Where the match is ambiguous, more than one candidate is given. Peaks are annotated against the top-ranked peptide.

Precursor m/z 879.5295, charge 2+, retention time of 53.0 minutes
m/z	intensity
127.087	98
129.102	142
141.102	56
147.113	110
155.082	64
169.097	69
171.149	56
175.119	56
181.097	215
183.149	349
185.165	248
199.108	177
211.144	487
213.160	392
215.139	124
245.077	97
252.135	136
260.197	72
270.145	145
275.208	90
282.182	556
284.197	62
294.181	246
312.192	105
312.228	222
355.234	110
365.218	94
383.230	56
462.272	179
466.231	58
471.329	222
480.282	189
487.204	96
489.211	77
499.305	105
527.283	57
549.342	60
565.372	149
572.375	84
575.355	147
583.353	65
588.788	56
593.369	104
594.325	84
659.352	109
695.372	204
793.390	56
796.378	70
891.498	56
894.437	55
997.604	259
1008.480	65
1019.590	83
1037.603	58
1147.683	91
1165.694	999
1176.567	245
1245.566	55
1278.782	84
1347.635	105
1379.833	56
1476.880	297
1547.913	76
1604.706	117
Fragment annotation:
147.11,y1
275.21,y2
471.33,y4
572.38,y5
997.60,y9
499.31,y9(2+)
1165.69,y11
583.35,y11(2+)
1278.78,y12
1379.83,y13
1476.88,y14
1547.91,y15
211.14,b2
282.18,b3
480.28,b5
593.37,b6
129.10,y1-H2O
1147.68,y11-H2O
462.27,b5-H2O
575.36,b6-H2O
183.15,a2
565.37,a6
141.10,internal AP-CO
169.10,internal AP
181.10,internal PT-H2O
199.11,internal PT
215.14,internal TI
252.14,internal APT-H2O
270.15,internal APT
294.18,internal PTI-H2O
312.19,internal PTI
383.23,internal LAPT
466.23,internal PAPAE
527.28,internal PAEKT
594.33,internal PAPAEK
What it could be:
1. PLAPTIPAPAEKTPVKK [firm]
Chemical formula: C82H140N20O22; Calculated monoisotopic mass: 1757.0451 Da; Backbone bonds with an ion: 10 of 16; From protein: Histone H1.3 (H1-3, P16402); Taxon: Homo sapiens

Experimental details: Species of origin: Homo sapiens. Sample details: clinical group: histologically normal; time: fetal; material: heart; extract: basic reversed-phase peptide fractionation; method: basic reversed-phase fractionation, LTQ Orbitrap Elite; fraction: 13. Fragmentation method: HCD.